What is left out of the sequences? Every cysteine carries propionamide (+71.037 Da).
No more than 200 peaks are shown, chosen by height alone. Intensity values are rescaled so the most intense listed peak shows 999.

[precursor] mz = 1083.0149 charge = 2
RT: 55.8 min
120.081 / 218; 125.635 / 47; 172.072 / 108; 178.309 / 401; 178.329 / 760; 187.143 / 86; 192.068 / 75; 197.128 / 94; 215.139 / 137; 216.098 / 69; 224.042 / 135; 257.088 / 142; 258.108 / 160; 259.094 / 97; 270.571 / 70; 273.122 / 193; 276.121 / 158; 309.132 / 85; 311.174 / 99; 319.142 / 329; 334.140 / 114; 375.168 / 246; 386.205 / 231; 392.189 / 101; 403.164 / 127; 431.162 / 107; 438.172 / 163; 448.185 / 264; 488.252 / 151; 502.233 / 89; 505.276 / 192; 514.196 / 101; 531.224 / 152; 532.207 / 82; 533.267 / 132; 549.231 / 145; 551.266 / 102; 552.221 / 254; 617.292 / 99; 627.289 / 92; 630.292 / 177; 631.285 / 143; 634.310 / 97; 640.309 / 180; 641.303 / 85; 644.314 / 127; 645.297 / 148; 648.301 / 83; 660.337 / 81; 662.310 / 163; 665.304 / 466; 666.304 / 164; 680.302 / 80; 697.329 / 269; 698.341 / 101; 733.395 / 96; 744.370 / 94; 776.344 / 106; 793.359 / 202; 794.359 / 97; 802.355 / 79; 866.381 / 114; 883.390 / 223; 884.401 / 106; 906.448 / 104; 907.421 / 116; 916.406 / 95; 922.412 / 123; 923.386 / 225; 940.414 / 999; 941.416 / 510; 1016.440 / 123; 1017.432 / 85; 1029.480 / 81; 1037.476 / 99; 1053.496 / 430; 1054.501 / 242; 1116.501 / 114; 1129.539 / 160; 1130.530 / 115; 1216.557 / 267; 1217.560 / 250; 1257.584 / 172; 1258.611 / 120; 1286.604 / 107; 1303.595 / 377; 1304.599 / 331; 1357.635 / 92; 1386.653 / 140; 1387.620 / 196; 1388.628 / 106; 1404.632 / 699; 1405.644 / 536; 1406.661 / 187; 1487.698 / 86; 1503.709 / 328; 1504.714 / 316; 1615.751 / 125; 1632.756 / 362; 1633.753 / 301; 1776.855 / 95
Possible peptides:
1. LTNGFEVTSYIGGEGHNLQE [99%]
Elemental formula: C94H141N25O34
Calculated mass: 2164.0073 Da
Error: +3.7 ppm
Peak assignments: 940.414 [y9], 1404.632 [y13], 1405.644 [y13 isotope], 941.416 [y9 isotope], 1053.496 [y10], 1303.595 [y12], 1632.756 [y15], 1304.599 [y12 isotope], 319.142 [internal-NGF], 1503.709 [y14], 1504.714 [y14 isotope], 1633.753 [y15 isotope], 697.329 [y6], 1216.557 [y11], 448.185 [internal-NGFE], 1217.560 [y11 isotope], 1054.501 [y10 isotope], 386.205 [b4], 923.386 [y9-NH3], 883.390 [y8], 120.081 [immonium F], 1387.620 [y13-NH3], 273.122 [internal-TNG], 505.276 [a5], 640.309 [y5], 438.172 [internal-EGHN], 662.310 [b6], 258.108 [y2-H2O], 276.121 [y2], 645.297 [b6-NH3], 1386.653 [y13-H2O], 215.139 [b2], 533.267 [b5], 644.314 [b6-H2O], 1615.751 [y15-NH3], 922.412 [y9-H2O], 334.140 [internal-GFE], 172.072 [internal-NG], 1388.628 [y13-NH3 isotope], 884.401 [y8 isotope], 311.174 [b3-H2O], 259.094 [y2-NH3], 744.370 [b7-NH3], 197.128 [b2-H2O], 187.143 [a2], 309.132 [internal-GHN], 680.302 [y6-NH3], 216.098 [internal-TN]

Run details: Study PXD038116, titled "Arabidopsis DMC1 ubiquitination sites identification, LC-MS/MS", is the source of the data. Conditions of this sample: organism: Arabidopsis thaliana; material: recombinant DMC1 protein purified from Escherichia coli; treatment: in vitro ubiquitination assay. The peptides come from proteins digested with trypsin. MS used: Orbitrap Fusion Lumos.